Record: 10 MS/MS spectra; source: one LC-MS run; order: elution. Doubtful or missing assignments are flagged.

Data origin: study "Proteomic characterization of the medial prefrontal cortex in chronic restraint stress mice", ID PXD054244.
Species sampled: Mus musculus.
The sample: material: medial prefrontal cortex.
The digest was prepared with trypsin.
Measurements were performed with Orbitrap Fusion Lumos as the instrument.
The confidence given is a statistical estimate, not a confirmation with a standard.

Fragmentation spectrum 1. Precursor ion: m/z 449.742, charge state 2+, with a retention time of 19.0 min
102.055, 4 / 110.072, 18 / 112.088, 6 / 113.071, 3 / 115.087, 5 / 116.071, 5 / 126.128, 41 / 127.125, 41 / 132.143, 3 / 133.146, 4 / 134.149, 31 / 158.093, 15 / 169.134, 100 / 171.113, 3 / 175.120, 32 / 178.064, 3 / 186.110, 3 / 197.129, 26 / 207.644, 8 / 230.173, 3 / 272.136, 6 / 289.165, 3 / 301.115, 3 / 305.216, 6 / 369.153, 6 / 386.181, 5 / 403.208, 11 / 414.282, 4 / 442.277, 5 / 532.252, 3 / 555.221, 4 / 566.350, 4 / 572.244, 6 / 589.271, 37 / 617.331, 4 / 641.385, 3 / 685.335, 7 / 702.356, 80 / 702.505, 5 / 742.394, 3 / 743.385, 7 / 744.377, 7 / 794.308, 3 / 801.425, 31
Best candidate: PVLGENNR, probability 99%
Explained peaks:
102.055, 4 immonium E / 110.072, 18 unknown / 112.088, 6 immonium R-17 / 113.071, 3 unknown / 115.087, 5 unknown / 116.071, 5 unknown / 126.128, 41 unknown / 127.125, 41 unknown / 132.143, 3 unknown / 133.146, 4 unknown / 134.149, 31 unknown / 158.093, 15 y1-17 / 169.134, 100 a2 / 171.113, 3 internal-LG / 175.120, 32 y1 / 178.064, 3 unknown / 186.110, 3 unknown / 197.129, 26 b2 / 207.644, 8 unknown / 230.173, 3 unknown / 272.136, 6 y2-17 / 289.165, 3 y2 / 301.115, 3 internal-GEN / 305.216, 6 unknown / 369.153, 6 unknown / 386.181, 5 y3-17 / 403.208, 11 y3 / 414.282, 4 unknown / 442.277, 5 unknown / 532.252, 3 y4 / 555.221, 4 unknown / 566.350, 4 unknown / 572.244, 6 y5-17 / 589.271, 37 y5 / 617.331, 4 unknown / 641.385, 3 unknown / 685.335, 7 y6-17 / 702.356, 80 y6 / 702.505, 5 unknown / 742.394, 3 unknown / 743.385, 7 unknown / 744.377, 7 unknown / 794.308, 3 unknown / 801.425, 31 y7

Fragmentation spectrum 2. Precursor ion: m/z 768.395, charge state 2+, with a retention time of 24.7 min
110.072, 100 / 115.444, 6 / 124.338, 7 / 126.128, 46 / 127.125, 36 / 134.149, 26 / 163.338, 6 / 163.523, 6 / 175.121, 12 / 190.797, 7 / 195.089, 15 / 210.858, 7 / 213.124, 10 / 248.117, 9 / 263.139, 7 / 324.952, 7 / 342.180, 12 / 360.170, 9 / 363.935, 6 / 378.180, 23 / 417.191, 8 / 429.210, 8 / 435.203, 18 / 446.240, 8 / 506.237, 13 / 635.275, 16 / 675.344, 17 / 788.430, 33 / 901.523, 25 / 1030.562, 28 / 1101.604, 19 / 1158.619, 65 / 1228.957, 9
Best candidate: [Delta:H(2)C(2)]-VDHGAEIITQSPSR, probability 90%
Explained peaks:
110.072, 100 immonium H / 115.444, 6 unknown / 124.338, 7 unknown / 126.128, 46 unknown / 127.125, 36 unknown / 134.149, 26 unknown / 163.338, 6 unknown / 163.523, 6 unknown / 175.121, 12 y1 / 190.797, 7 unknown / 195.089, 15 internal-HG / 210.858, 7 unknown / 213.124, 10 a2 / 248.117, 9 unknown / 263.139, 7 unknown / 324.952, 7 unknown / 342.180, 12 y3-17 / 360.170, 9 b3-18 / 363.935, 6 unknown / 378.180, 23 b3 / 417.191, 8 b4-18 / 429.210, 8 y4-17 / 435.203, 18 b4 / 446.240, 8 y4 / 506.237, 13 b5 / 635.275, 16 b6 / 675.344, 17 y6 / 788.430, 33 y7 / 901.523, 25 y8 / 1030.562, 28 y9 / 1101.604, 19 y10 / 1158.619, 65 y11 / 1228.957, 9 unknown

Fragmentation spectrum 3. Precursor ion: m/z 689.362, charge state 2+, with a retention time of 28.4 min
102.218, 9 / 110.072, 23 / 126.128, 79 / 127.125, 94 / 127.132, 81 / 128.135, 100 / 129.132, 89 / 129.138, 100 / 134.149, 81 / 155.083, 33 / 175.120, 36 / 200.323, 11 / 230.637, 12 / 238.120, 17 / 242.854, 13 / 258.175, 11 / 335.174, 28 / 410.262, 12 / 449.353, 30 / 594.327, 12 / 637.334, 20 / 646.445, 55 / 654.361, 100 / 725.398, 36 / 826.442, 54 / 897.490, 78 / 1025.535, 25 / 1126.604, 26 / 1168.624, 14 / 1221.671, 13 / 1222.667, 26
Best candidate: PGPTQATAPPEVGR, probability 99%
Explained peaks:
102.218, 9 unknown / 110.072, 23 unknown / 126.128, 79 unknown / 127.125, 94 unknown / 127.132, 81 unknown / 128.135, 100 unknown / 129.132, 89 unknown / 129.138, 100 unknown / 134.149, 81 unknown / 155.083, 33 b2 / 175.120, 36 y1 / 200.323, 11 unknown / 230.637, 12 unknown / 238.120, 17 unknown / 242.854, 13 unknown / 258.175, 11 unknown / 335.174, 28 b4-18 / 410.262, 12 unknown / 449.353, 30 unknown / 594.327, 12 unknown / 637.334, 20 y6-17 / 646.445, 55 unknown / 654.361, 100 y6 / 725.398, 36 y7 / 826.442, 54 y8 / 897.490, 78 y9 / 1025.535, 25 y10 / 1126.604, 26 y11 / 1168.624, 14 unknown / 1221.671, 13 unknown / 1222.667, 26 unknown

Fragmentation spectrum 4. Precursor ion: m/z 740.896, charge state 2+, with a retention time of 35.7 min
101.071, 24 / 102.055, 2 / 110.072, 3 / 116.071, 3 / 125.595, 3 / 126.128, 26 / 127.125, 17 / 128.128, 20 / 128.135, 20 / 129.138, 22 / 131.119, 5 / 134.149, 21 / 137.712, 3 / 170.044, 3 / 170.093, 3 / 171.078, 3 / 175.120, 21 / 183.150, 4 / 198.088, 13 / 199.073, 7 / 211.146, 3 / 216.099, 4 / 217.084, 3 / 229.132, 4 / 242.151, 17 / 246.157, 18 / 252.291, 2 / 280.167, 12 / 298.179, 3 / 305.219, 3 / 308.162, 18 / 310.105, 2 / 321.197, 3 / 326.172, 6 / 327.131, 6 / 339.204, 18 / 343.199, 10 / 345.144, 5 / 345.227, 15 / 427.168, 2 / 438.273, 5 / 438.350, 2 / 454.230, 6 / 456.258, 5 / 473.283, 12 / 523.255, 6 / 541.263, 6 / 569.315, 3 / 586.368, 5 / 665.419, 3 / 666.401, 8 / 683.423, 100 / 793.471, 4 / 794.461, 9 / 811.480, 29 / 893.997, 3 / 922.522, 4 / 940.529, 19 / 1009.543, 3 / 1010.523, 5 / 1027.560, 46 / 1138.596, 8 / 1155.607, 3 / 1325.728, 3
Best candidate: Q[Ammonia-loss]TLQSEQPLQVAR, probability 65% or QTLQ[Ammonia-loss]SEQPLQVAR, probability 10% or other, probability 25%
The peaks do not settle the modification site.
Explained peaks for the first candidate:
101.071, 24 immonium Q / 102.055, 2 immonium E / 110.072, 3 unknown / 116.071, 3 unknown / 125.595, 3 unknown / 126.128, 26 unknown / 127.125, 17 unknown / 128.128, 20 unknown / 128.135, 20 unknown / 129.138, 22 unknown / 131.119, 5 unknown / 134.149, 21 unknown / 137.712, 3 unknown / 170.044, 3 unknown / 170.093, 3 unknown / 171.078, 3 unknown / 175.120, 21 y1 / 183.150, 4 internal-PL-28 / 198.088, 13 internal-QS-18 / 199.073, 7 internal-SE-18 / 211.146, 3 internal-PL / 216.099, 4 internal-QS / 217.084, 3 internal-SE / 229.132, 4 y2-17 / 242.151, 17 internal-LQ / 246.157, 18 y2 / 252.291, 2 unknown / 280.167, 12 unknown / 298.179, 3 a3 / 305.219, 3 unknown / 308.162, 18 b3-18 / 310.105, 2 unknown / 321.197, 3 unknown / 326.172, 6 b3 / 327.131, 6 internal-QSE-18 / 339.204, 18 internal-QPL / 343.199, 10 internal-TLQ / 345.144, 5 internal-QSE / 345.227, 15 y3 / 427.168, 2 unknown / 438.273, 5 internal-PLQV / 438.350, 2 unknown / 454.230, 6 b4 / 456.258, 5 y4-17 / 473.283, 12 y4 / 523.255, 6 b5-18 / 541.263, 6 b5 / 569.315, 3 y10-18(2+) / 586.368, 5 y5 / 665.419, 3 unknown / 666.401, 8 y6-17 / 683.423, 100 y6 / 793.471, 4 unknown / 794.461, 9 y7-17 / 811.480, 29 y7 / 893.997, 3 unknown / 922.522, 4 y8-18 / 940.529, 19 y8 / 1009.543, 3 y9-18 / 1010.523, 5 y9-17 / 1027.560, 46 y9 / 1138.596, 8 y10-17 / 1155.607, 3 y10 / 1325.728, 3 unknown

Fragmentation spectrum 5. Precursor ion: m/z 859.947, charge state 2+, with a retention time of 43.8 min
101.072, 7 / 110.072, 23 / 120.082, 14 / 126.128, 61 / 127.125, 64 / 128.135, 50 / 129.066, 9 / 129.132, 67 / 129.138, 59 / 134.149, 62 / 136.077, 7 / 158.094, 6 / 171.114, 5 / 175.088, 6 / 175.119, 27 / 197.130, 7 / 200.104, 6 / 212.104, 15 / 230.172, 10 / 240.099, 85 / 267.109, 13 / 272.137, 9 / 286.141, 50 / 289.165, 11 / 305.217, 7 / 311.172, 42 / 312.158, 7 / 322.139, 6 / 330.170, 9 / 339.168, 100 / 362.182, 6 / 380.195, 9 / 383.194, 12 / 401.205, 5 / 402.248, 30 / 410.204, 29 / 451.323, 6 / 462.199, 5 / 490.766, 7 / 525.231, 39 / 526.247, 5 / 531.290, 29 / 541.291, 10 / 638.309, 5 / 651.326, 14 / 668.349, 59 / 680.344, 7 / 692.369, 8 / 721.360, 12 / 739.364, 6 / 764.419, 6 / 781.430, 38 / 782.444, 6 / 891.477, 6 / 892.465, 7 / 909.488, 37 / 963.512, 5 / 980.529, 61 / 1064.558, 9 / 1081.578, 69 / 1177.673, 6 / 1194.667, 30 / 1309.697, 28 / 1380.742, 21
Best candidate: QQ[Ammonia-loss]VADLTAQLHELNR, probability 45% or Q[Ammonia-loss]QVADLTAQLHELNR, probability 30% or other, probability 25%
The peaks do not settle the modification site.
Explained peaks for the first candidate:
101.072, 7 a1 / 110.072, 23 immonium H / 120.082, 14 unknown / 126.128, 61 unknown / 127.125, 64 unknown / 128.135, 50 unknown / 129.066, 9 unknown / 129.132, 67 unknown / 129.138, 59 unknown / 134.149, 62 unknown / 136.077, 7 unknown / 158.094, 6 y1-17 / 171.114, 5 internal-VA / 175.088, 6 unknown / 175.119, 27 y1 / 197.130, 7 unknown / 200.104, 6 internal-AQ / 212.104, 15 a2 / 230.172, 10 unknown / 240.099, 85 b2 / 267.109, 13 internal-HE / 272.137, 9 y2-17 / 286.141, 50 internal-VAD / 289.165, 11 y2 / 305.217, 7 unknown / 311.172, 42 a3 / 312.158, 7 internal-DLT-18 / 322.139, 6 b3-17 / 330.170, 9 internal-DLT / 339.168, 100 b3 / 362.182, 6 internal-LHE-18 / 380.195, 9 internal-LHE / 383.194, 12 unknown / 401.205, 5 internal-ADLT / 402.248, 30 y3 / 410.204, 29 b4 / 451.323, 6 unknown / 462.199, 5 unknown / 490.766, 7 y8(2+) / 525.231, 39 b5 / 526.247, 5 unknown / 531.290, 29 y4 / 541.291, 10 y9(2+) / 638.309, 5 b6 / 651.326, 14 y5-17 / 668.349, 59 y5 / 680.344, 7 unknown / 692.369, 8 unknown / 721.360, 12 b7-18 / 739.364, 6 b7 / 764.419, 6 unknown / 781.430, 38 y6 / 782.444, 6 unknown / 891.477, 6 y7-18 / 892.465, 7 y7-17 / 909.488, 37 y7 / 963.512, 5 y8-17 / 980.529, 61 y8 / 1064.558, 9 y9-17 / 1081.578, 69 y9 / 1177.673, 6 unknown / 1194.667, 30 y10 / 1309.697, 28 y11 / 1380.742, 21 y12

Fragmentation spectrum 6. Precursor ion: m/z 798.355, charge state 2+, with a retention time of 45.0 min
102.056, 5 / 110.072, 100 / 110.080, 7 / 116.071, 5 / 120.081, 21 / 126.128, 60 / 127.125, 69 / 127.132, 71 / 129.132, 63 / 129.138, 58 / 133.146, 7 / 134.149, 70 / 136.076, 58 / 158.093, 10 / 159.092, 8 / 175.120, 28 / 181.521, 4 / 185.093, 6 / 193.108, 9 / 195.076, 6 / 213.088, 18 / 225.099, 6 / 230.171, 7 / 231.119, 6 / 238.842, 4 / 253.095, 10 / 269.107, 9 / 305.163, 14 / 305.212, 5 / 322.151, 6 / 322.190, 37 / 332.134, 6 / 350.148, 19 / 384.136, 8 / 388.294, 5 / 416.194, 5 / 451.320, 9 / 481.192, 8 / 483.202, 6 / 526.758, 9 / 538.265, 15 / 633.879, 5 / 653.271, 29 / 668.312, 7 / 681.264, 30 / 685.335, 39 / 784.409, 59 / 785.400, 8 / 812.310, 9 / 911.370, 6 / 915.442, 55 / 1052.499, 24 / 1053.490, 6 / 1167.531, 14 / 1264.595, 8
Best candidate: Q[Ammonia-loss]GYPDHMVFSEFR, probability 70% or other, probability 30%
Explained peaks:
102.056, 5 immonium E / 110.072, 100 immonium H / 110.080, 7 unknown / 116.071, 5 unknown / 120.081, 21 immonium F / 126.128, 60 unknown / 127.125, 69 unknown / 127.132, 71 unknown / 129.132, 63 unknown / 129.138, 58 unknown / 133.146, 7 unknown / 134.149, 70 unknown / 136.076, 58 immonium Y / 158.093, 10 y1-17 / 159.092, 8 unknown / 175.120, 28 y1 / 181.521, 4 unknown / 185.093, 6 internal-PD-28 / 193.108, 9 unknown / 195.076, 6 unknown / 213.088, 18 internal-PD / 225.099, 6 internal-DH-28 / 230.171, 7 unknown / 231.119, 6 internal-MV / 238.842, 4 unknown / 253.095, 10 internal-DH / 269.107, 9 internal-HM / 305.163, 14 y2-17 / 305.212, 5 unknown / 322.151, 6 unknown / 322.190, 37 y2 / 332.134, 6 b6-18(2+) / 350.148, 19 internal-PDH / 384.136, 8 internal-DHM / 388.294, 5 unknown / 416.194, 5 unknown / 451.320, 9 unknown / 481.192, 8 internal-PDHM / 483.202, 6 internal-DHMV / 526.758, 9 y8(2+) / 538.265, 15 y4 / 633.879, 5 unknown / 653.271, 29 a6 / 668.312, 7 y5-17 / 681.264, 30 b6 / 685.335, 39 y5 / 784.409, 59 y6 / 785.400, 8 unknown / 812.310, 9 b7 / 911.370, 6 b8 / 915.442, 55 y7 / 1052.499, 24 y8 / 1053.490, 6 unknown / 1167.531, 14 y9 / 1264.595, 8 y10

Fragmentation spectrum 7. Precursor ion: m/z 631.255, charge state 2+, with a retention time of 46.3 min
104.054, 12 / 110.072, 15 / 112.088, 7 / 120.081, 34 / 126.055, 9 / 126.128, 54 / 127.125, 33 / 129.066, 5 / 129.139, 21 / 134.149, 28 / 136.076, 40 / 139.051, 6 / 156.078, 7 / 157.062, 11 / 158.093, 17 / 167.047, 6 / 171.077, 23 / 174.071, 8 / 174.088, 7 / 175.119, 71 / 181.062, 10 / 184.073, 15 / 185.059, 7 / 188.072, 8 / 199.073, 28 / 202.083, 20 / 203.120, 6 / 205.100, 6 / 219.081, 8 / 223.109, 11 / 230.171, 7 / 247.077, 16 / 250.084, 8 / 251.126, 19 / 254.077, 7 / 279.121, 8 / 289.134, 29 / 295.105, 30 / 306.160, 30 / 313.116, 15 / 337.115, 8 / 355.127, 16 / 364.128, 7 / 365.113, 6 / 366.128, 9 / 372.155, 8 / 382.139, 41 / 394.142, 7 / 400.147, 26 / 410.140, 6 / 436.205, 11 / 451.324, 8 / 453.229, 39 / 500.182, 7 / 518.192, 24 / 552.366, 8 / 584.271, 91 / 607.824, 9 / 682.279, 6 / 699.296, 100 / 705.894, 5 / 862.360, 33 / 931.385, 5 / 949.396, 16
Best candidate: Q[Ammonia-loss]SNSYDMFMR, probability 65% or other, probability 35%
Explained peaks:
104.054, 12 immonium M / 110.072, 15 unknown / 112.088, 7 immonium R-17 / 120.081, 34 immonium F / 126.055, 9 unknown / 126.128, 54 unknown / 127.125, 33 unknown / 129.066, 5 unknown / 129.139, 21 unknown / 134.149, 28 unknown / 136.076, 40 immonium Y / 139.051, 6 unknown / 156.078, 7 unknown / 157.062, 11 unknown / 158.093, 17 y1-17 / 167.047, 6 unknown / 171.077, 23 a2 / 174.071, 8 unknown / 174.088, 7 internal-SN-28 / 175.119, 71 y1 / 181.062, 10 b2-18 / 184.073, 15 internal-SN-18 / 185.059, 7 unknown / 188.072, 8 unknown / 199.073, 28 b2 / 202.083, 20 internal-SN / 203.120, 6 unknown / 205.100, 6 unknown / 219.081, 8 internal-DM-28 / 223.109, 11 unknown / 230.171, 7 unknown / 247.077, 16 internal-DM / 250.084, 8 unknown / 251.126, 19 unknown / 254.077, 7 unknown / 279.121, 8 unknown / 289.134, 29 y2-17 / 295.105, 30 b3-18 / 306.160, 30 y2 / 313.116, 15 b3 / 337.115, 8 unknown / 355.127, 16 unknown / 364.128, 7 unknown / 365.113, 6 unknown / 366.128, 9 internal-SYD / 372.155, 8 a4 / 382.139, 41 b4-18 / 394.142, 7 internal-DMF / 400.147, 26 b4 / 410.140, 6 internal-YDM / 436.205, 11 y3-17 / 451.324, 8 unknown / 453.229, 39 y3 / 500.182, 7 unknown / 518.192, 24 unknown / 552.366, 8 unknown / 584.271, 91 y4 / 607.824, 9 unknown / 682.279, 6 unknown / 699.296, 100 y5 / 705.894, 5 unknown / 862.360, 33 y6 / 931.385, 5 y7-18 / 949.396, 16 y7

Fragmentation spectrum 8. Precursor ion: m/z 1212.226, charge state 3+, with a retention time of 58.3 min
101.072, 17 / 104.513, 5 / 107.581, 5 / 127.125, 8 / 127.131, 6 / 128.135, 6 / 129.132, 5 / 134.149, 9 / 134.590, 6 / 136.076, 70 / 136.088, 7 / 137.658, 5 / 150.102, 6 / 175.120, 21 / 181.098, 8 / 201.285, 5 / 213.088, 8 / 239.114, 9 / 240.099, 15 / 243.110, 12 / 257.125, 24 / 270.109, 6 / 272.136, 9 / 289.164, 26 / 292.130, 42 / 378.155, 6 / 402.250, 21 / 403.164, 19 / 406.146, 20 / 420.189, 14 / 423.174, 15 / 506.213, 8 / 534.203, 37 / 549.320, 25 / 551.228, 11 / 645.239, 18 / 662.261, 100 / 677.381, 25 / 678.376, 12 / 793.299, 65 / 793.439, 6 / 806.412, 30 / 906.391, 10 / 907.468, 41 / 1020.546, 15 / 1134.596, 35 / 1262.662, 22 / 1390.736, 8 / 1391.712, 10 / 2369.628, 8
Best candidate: unassigned

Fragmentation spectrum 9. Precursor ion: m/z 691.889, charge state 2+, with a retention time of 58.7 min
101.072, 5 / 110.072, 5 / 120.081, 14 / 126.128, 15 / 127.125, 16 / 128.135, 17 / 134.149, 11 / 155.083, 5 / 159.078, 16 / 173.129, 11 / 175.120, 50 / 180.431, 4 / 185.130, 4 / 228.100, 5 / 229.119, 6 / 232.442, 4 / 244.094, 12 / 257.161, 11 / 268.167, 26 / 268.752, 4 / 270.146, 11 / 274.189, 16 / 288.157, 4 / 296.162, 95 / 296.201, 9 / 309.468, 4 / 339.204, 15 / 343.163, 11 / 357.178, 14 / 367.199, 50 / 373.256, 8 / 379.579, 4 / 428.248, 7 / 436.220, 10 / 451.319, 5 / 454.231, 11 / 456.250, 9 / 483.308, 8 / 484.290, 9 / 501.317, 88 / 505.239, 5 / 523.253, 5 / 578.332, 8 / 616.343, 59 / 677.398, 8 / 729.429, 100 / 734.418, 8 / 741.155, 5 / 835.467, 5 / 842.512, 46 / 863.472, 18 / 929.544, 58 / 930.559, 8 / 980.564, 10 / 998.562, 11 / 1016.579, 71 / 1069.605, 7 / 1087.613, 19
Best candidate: Q[Ammonia-loss]ALASSILDQVVR, probability 70% or other, probability 30%
Explained peaks:
101.072, 5 immonium Q / 110.072, 5 unknown / 120.081, 14 unknown / 126.128, 15 unknown / 127.125, 16 unknown / 128.135, 17 unknown / 134.149, 11 unknown / 155.083, 5 a2 / 159.078, 16 internal-AS / 173.129, 11 unknown / 175.120, 50 y1 / 180.431, 4 unknown / 185.130, 4 internal-AL / 228.100, 5 unknown / 229.119, 6 internal-LD / 232.442, 4 unknown / 244.094, 12 internal-DQ / 257.161, 11 y2-17 / 268.167, 26 a3 / 268.752, 4 unknown / 270.146, 11 internal-SSI-18 / 274.189, 16 y2 / 288.157, 4 internal-SSI / 296.162, 95 b3 / 296.201, 9 unknown / 309.468, 4 unknown / 339.204, 15 a4 / 343.163, 11 internal-DQV / 357.178, 14 internal-LDQ / 367.199, 50 b4 / 373.256, 8 y3 / 379.579, 4 unknown / 428.248, 7 unknown / 436.220, 10 b5-18 / 451.319, 5 unknown / 454.231, 11 b5 / 456.250, 9 internal-LDQV / 483.308, 8 y4-18 / 484.290, 9 y4-17 / 501.317, 88 y4 / 505.239, 5 unknown / 523.253, 5 b6-18 / 578.332, 8 unknown / 616.343, 59 y5 / 677.398, 8 unknown / 729.429, 100 y6 / 734.418, 8 unknown / 741.155, 5 unknown / 835.467, 5 unknown / 842.512, 46 y7 / 863.472, 18 unknown / 929.544, 58 y8 / 930.559, 8 unknown / 980.564, 10 unknown / 998.562, 11 y9-18 / 1016.579, 71 y9 / 1069.605, 7 y10-18 / 1087.613, 19 y10

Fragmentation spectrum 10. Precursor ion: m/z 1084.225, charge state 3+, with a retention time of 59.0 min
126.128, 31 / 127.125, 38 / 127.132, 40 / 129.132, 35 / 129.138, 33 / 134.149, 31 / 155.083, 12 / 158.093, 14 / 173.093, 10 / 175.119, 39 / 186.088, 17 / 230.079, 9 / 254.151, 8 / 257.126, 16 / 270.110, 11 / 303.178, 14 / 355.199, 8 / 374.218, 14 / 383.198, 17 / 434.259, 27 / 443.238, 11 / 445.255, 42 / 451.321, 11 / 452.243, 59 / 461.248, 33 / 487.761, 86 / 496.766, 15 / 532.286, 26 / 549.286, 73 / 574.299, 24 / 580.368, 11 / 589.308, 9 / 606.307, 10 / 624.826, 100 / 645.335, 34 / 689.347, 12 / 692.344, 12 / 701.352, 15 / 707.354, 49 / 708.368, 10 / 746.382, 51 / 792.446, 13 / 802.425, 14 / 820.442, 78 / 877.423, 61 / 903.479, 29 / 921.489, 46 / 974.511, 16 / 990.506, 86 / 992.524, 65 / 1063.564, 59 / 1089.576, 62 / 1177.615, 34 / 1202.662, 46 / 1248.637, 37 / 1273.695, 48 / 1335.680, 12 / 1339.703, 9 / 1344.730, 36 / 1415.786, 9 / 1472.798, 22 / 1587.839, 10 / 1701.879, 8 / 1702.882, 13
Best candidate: unknown